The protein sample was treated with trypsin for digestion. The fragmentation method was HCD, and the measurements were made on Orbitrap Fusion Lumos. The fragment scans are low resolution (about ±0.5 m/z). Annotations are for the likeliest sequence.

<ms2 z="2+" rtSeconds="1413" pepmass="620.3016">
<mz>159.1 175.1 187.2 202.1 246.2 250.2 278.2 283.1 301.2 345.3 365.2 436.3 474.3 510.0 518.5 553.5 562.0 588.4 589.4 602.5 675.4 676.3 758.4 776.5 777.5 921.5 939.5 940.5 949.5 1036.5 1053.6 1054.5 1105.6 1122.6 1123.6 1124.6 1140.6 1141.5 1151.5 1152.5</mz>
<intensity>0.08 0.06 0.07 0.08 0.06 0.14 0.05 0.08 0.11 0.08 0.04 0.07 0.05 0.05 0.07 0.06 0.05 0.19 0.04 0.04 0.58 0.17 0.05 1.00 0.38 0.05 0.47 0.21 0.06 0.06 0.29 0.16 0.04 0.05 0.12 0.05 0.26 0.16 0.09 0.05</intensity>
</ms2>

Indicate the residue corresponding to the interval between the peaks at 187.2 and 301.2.
The match is asparagine (N): gap 114.0, residue mass 114.0.

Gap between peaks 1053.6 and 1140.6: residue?
The peaks are 87.0 apart, matching serine (S) with residue mass 87.0.

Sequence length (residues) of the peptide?
Number of residues: 11.

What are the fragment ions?
y(1) +R (175.1) | y(2) +A (246.2) | y(3) +V (345.3) | y(4) +E (474.3) | y(5) +N (588.4) | y(6) +S (675.4) | y(7) +T (776.5) | y(8) +Y (939.5) | y(9) +N (1053.6) | y(10) +S (1140.6) | b(2) +VS (187.2) | b(3) +N (301.2) | y(7)-H2O (758.4) | y(8)-H2O (921.5) | y(9)-NH3 (1036.5) | y(9)-H2O++ (518.5) | y(10)-H2O (1122.6) | y(10)-NH3 (1123.6) | b(3)-H2O (283.1) | a(2) (159.1) | a(4) (436.3) | y(5) isotope (589.4) | y(6) isotope (676.3) | y(7) isotope (777.5) | y(8) isotope (940.5) | y(9) isotope (1054.5) | y(10)-NH3 isotope (1124.6) | y(10) isotope (1141.5)

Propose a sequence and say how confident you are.
- VSNYTSNEVAR: very high, 99%

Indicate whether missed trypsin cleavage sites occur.
None.

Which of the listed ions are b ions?
b2 and b3.

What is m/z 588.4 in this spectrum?
The ion y(5) accounts for m/z 588.4: the last 5 residues (NEVAR), charge 1+.

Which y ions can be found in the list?
y1, y2, y3, y4, y5, y6, y7, y8, y9 and y10.